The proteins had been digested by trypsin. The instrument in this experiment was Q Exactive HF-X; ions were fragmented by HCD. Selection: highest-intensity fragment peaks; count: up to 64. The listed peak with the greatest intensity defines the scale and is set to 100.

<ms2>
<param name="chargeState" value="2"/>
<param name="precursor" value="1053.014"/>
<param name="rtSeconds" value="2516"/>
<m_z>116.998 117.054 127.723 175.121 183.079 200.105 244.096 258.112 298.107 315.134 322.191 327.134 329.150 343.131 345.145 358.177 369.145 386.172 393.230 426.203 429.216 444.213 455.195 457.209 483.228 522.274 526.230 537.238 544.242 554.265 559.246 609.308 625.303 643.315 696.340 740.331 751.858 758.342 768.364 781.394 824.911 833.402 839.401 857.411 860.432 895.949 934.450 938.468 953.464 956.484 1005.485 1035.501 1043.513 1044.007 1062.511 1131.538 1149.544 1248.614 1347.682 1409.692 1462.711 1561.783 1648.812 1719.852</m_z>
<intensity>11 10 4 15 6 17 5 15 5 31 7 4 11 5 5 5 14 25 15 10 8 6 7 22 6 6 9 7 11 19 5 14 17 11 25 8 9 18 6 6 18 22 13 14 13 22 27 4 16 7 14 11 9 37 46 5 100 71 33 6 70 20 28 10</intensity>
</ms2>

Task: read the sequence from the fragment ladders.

Given a precursor m/z of 1053.014 and a charge of 2+, the neutral mass equals 2104.013 Da.

y ions, from the C-terminus, starting at water plus a proton (19.018):
y1 175.121: +156.103 = R
y2 322.191: +147.070 = F
y3 393.230: +71.039 = A
y4 522.274: +129.044 = E
y5 609.308: +87.034 = S
y6 696.340: +87.032 = S
y7 833.402: +137.062 = H
y8 934.450: +101.048 = T
y9 1005.485: +71.035 = A
y10 1062.511: +57.026 = G
y11 1149.544: +87.033 = S
y12 1248.614: +99.070 = V
y13 1347.682: +99.068 = V
y14 1462.711: +115.029 = D
y15 1561.783: +99.072 = V
y16 1648.812: +87.029 = S
y17 1719.852: +71.040 = A
From the last y ion to the intact peptide (MH+): 385.17 = a gap, left open

b series from the N-terminal end, starting value H+ (1.007):
b2 200.105: +199.098 = perhaps A + Q (order unknown)
b3 315.134: +115.029 = D
b4 386.172: +71.038 = A
b5 457.209: +71.037 = A
b6 544.242: +87.033 = S
b7 643.315: +99.073 = V
b8 758.342: +115.027 = D
b9 857.411: +99.069 = V
b10 956.484: +99.073 = V
b11 1043.513: +87.029 = S
b 1409.692: +366.179 = a gap, left open

From these steps alone: {199.098}DAASVDVVSGATHSSEAFR.

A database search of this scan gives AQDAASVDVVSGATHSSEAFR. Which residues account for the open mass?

AQ weighs 199.096, for the gap of 199.098.
The peptide's calculated mass is 2103.982 Da.

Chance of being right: 0.99
Marked peaks: 175.121 = y1 +R, 322.191 = y2 +F, 393.230 = y3 +A, 522.274 = y4 +E, 609.308 = y5 +S, 696.340 = y6 +S, 833.402 = y7 +H, 934.450 = y8 +T, 1005.485 = y9 +A, 1062.511 = y10 +G, 1149.544 = y11 +S, 1248.614 = y12 +V, 1347.682 = y13 +V, 1462.711 = y14 +D, 1561.783 = y15 +V, 781.394 = y15²⁺, 1648.812 = y16 +S, 824.911 = y16²⁺, 1719.852 = y17 +A, 860.432 = y17²⁺, 895.949 = y18²⁺ +A, 953.464 = y19²⁺ +D, 200.105 = b2 +AQ, 315.134 = b3 +D, 386.172 = b4 +A, 457.209 = b5 +A, 544.242 = b6 +S, 643.315 = b7 +V, 758.342 = b8 +D, 857.411 = b9 +V, 956.484 = b10 +V, 1043.513 = b11 +S, 1409.692 = b15, 1131.538 = y11-H2O, 183.079 = b2-NH3, 298.107 = b3-NH3, 369.145 = b4-NH3, 526.230 = b6-H2O, 625.303 = b7-H2O, 740.331 = b8-H2O, 839.401 = b9-H2O, 938.468 = b10-H2O, 358.177 = a4, 429.216 = a5, 1044.007 = p-H2O²⁺, 244.096 = internal QD, 258.112 = internal DAA, 345.145 = internal DAAS